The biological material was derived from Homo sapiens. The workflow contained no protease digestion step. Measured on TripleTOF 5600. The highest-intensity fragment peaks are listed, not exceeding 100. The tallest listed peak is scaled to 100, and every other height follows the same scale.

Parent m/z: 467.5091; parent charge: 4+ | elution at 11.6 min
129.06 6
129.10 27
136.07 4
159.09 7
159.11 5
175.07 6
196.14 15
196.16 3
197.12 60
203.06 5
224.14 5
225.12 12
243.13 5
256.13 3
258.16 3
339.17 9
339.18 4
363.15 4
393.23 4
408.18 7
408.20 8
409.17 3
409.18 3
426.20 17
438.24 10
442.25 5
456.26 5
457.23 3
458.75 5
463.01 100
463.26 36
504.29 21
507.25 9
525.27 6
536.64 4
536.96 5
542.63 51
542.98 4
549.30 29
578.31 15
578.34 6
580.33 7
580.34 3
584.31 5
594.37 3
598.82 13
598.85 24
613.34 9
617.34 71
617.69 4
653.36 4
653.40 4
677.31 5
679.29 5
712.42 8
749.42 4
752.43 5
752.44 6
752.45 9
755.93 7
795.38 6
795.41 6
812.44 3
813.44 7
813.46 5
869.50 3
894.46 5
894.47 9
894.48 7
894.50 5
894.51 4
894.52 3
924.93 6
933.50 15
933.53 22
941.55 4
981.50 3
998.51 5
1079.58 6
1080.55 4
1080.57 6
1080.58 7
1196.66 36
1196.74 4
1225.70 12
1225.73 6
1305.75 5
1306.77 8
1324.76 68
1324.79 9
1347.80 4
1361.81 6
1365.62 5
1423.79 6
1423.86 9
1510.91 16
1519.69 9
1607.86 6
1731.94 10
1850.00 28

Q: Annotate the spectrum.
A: y8(2+) (456.26); y9(2+) +W (549.30); y10 +V (1196.66); y11 +K (1324.76); y11(3+) (442.25); y12(2+) +V (712.42); y13(2+) +S (755.93); y13(3+) (504.29); y14(2+) +D (813.44); y14(3+) (542.63); y15(3+) +I (580.33); y8-NH3 (894.48); y9-H2O (1079.58); y9-NH3 (1080.57); y14-H2O (1607.86); b2-H2O (224.14); b2-NH3 (225.12); b3-H2O (339.17); b4-H2O (426.20); b5-H2O (525.27); b6-H2O (653.36); b7-H2O (752.43); b15-H2O (1731.94); precursor-H2O(4+) (463.01); precursor-NH3(4+) (463.26); internal DS-CO (175.07); internal DS (203.06); internal PTG (256.13); imm W (159.09); y9-H2O 13C (1080.58)

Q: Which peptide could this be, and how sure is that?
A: QIDSVKVWPRRPTGEV [near certain]

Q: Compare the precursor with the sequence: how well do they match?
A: Error in ppm: -2.1 (calculated m/z 467.5101).

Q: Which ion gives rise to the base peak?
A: The signal at m/z 463.01 is annotated precursor-H2O(4+): the whole peptide after loss of water.

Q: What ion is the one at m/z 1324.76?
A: m/z 1324.76 is y11: the last 11 residues (KVWPRRPTGEV), charge 1+.

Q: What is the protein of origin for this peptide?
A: Alpha-2-HS-glycoprotein (AHSG, P12763, Bos taurus), residues 62 to 77.